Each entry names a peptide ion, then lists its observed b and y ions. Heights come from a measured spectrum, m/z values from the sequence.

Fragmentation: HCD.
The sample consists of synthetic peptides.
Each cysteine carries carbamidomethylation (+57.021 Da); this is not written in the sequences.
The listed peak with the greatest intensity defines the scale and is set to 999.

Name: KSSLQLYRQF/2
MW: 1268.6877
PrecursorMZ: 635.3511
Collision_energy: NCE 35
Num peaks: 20
166.086 122 y1
216.134 229 b2
294.145 80 y2
416.250 44 b4
427.730 7 y6^2
450.246 250 y3
484.272 10 y7^2
488.782 89 b8^2
544.309 122 b5
552.812 92 b9^2
613.309 516 y4
657.393 65 b6
726.393 584 y5
820.456 64 b7
854.452 618 y6
967.536 264 y7
976.557 61 b8
1054.568 625 y8
1104.616 7 b9
1141.600 999 y9

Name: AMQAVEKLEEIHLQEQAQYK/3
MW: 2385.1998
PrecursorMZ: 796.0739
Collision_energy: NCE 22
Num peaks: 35
147.113 106 y1
203.085 84 b2
310.176 229 y2
331.143 212 b3
402.181 218 b4
438.235 74 y3
501.249 149 b5
509.272 75 y4
572.791 367 y9^2
629.333 999 y10^2
637.330 99 y5
690.353 781 b12^2
693.854 102 y11^2
746.895 583 b13^2
758.387 175 b7
766.373 172 y6
810.924 207 b14^2
814.918 286 y13^2
871.471 69 b8
875.446 174 b15^2
878.965 415 y14^2
894.432 436 y7
939.475 149 b16^2
943.486 502 y15^2
974.993 108 b17^2
993.021 353 y16^2
1000.513 74 b9
1007.516 333 y8
1028.539 422 y17^2
1039.023 255 b18^2
1092.568 189 y18^2
1120.554 134 b19^2
1129.556 415 b10
1144.575 63 y9
1242.640 101 b11

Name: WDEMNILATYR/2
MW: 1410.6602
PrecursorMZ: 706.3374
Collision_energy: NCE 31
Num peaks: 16
175.119 98 y1
302.114 260 b2
338.182 87 y2
431.156 264 b3
439.230 180 y3
510.267 429 y4
562.197 152 b4
623.351 999 y5
676.240 35 b5
736.435 288 y6
789.324 38 b6
850.478 569 y7
902.408 6 b7
981.519 323 y8
1110.561 410 y9
1225.588 344 y10

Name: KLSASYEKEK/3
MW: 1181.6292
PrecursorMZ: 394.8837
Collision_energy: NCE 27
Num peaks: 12
147.113 421 y1
202.629 237 y3^2
276.155 298 y2
392.198 345 y6^2
404.250 344 y3
471.232 999 y8^2
487.287 458 b5
527.774 850 y9^2
533.293 699 y4
696.356 407 y5
783.388 826 y6
941.457 386 y8

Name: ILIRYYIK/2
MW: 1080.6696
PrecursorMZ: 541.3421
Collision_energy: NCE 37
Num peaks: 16
147.113 628 y1
227.175 193 b2
248.684 18 b4^2
260.197 153 y2
340.259 14 b3
423.260 29 y3
428.258 29 y6^2
484.800 81 y7^2
496.361 240 b4
586.324 47 y4
659.424 303 b5
742.425 109 y5
822.487 999 b6
855.509 572 y6
935.571 247 b7
968.593 512 y7

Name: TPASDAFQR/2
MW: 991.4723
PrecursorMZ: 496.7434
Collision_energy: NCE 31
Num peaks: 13
175.119 97 y1
199.108 234 b2
270.145 139 b3
303.178 39 y2
357.177 31 b4
446.220 999 y8^2
450.246 82 y3
472.204 18 b5
521.283 160 y4
636.310 172 y5
723.342 442 y6
794.379 516 y7
891.432 63 y8

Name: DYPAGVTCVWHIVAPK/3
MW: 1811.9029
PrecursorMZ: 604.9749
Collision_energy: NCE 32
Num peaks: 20
147.113 458 y1
244.166 999 y2
279.098 192 b2
315.203 431 y3
332.711 67 y6^2
376.150 56 b3
414.271 182 y4
425.750 51 y7^2
527.355 220 y5
555.300 128 y9^2
605.824 357 y10^2
655.358 76 y11^2
664.414 305 y6
683.869 776 y12^2
719.387 597 y13^2
767.914 462 y14^2
850.493 362 y7
1109.592 141 y9
1210.640 236 y10
1366.730 59 y12

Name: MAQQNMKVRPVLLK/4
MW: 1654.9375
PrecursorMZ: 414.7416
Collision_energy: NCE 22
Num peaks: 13
147.113 39 y1
187.144 8 y3^2
203.085 45 b2
260.197 8 y2
412.789 13 y7^2
442.608 22 y11^3
466.257 15 b12^3
476.837 13 y8^2
485.294 232 y12^3
508.973 999 y13^3
599.379 33 y10^2
663.408 116 y11^2
698.881 20 b12^2

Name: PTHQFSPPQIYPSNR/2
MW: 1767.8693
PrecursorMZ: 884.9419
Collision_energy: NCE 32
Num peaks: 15
175.119 106 y1
336.167 83 b3
464.225 153 b4
473.247 260 y4
611.294 109 b5
636.310 158 y5
698.326 160 b6
785.892 126 y13^2
974.505 138 y8
1071.558 999 y9
1133.574 35 b10
1158.590 524 y10
1296.637 110 b11
1305.659 533 y11
1433.717 294 y12